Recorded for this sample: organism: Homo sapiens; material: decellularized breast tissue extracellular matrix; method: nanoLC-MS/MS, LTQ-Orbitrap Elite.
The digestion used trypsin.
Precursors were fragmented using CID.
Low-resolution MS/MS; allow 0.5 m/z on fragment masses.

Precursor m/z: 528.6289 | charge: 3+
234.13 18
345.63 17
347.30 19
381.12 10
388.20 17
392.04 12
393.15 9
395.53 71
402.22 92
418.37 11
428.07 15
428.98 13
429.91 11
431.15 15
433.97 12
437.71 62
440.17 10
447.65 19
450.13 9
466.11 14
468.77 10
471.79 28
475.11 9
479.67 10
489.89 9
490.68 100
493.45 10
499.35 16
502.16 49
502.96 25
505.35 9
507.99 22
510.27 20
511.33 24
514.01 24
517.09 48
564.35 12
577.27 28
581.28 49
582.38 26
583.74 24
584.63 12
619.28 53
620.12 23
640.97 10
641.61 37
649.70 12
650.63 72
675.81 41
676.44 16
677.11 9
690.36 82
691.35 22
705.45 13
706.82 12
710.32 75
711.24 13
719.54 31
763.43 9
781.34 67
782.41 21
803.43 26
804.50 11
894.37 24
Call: RYTGVLLAEYALSK
P(correct): 0.99
Error: -4.4 ppm | Matched intensity: 50% | Neutral mass: 1582.865 Da | Stretches of unproven order: R1-V5
Ions assigned: 234.13 (y2), 347.30 (y3), 418.37 (y4), 581.28 (y5), 710.32 (y6), 781.34 (y7), 894.37 (y8), 447.65 (y8 2+), 577.27 (b5), 690.36 (b6), 345.63 (b6 2+), 803.43 (b7), 402.22 (b7 2+), 437.71 (b8 2+), 502.16 (b9 2+), 583.74 (b10 2+), 619.28 (b11 2+), 675.81 (b12 2+), 719.54 (b13 2+), 691.35 (b6 M+1), 711.24 (y6 M+1), 782.41 (y7 M+1), 804.50 (b7 M+1)